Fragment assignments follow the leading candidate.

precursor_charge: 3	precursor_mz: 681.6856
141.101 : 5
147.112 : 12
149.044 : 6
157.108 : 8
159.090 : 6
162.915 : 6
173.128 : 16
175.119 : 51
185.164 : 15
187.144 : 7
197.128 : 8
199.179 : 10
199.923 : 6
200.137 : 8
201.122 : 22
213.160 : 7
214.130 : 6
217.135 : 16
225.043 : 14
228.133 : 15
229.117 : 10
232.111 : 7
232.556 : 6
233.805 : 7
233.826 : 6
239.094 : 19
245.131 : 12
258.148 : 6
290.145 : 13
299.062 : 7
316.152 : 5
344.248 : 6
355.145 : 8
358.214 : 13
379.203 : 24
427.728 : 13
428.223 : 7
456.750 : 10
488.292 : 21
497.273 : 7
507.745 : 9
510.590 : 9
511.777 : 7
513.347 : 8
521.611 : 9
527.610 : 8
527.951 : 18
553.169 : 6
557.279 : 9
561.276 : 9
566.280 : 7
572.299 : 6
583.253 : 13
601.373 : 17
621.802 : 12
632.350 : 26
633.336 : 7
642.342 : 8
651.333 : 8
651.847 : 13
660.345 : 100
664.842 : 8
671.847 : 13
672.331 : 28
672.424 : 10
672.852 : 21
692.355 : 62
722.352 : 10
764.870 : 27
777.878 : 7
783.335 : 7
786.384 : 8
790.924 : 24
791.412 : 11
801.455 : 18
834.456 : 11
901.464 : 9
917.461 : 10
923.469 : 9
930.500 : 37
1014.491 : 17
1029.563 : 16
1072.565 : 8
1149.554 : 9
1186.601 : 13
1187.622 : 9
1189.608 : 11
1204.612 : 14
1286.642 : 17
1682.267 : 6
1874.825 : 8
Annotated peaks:
  175.119 y1 +R
  488.292 y4 +GQK
  601.373 y5 +L
  801.455 y7 +EA
  930.500 y8 +E
  1029.563 y9 +V
  1189.608 y10 +C(cam)
  1286.642 y11 +P
  692.355 y12++ +P
  214.130 b2 +GR
  561.276 b5 +PYS
  660.345 b6 +V
  379.203 b7++ +P
  427.728 b8++ +P
  1014.491 b9 +C(cam)
  507.745 b9++
  557.279 b10++ +V
  621.802 b11++ +E
  157.108 y1-H2O
  456.750 y8-H2O++
  642.342 b6-H2O
  632.350 a6
  197.128 internal VP
  201.122 internal VE-CO
  229.117 internal VE
  355.145 internal PPC(cam)
  583.253 internal PPC(cam)VE
  428.223 b8++ isotope
Leading candidate: GRPYSVPPC(cam)VEEALGQKR
Match confidence: 99%
Modified residues: carbamidomethylation on C9; Share of listed intensity explained: 47%; Cleavages seen: 11 of 17; From protein: Condensin-2 complex subunit H2 (NCAPH2, Q6IBW4); Species: Homo sapiens; Observed mass: 2042.035 Da

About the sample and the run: The sample was obtained from Homo sapiens. Source instrument: Q Exactive.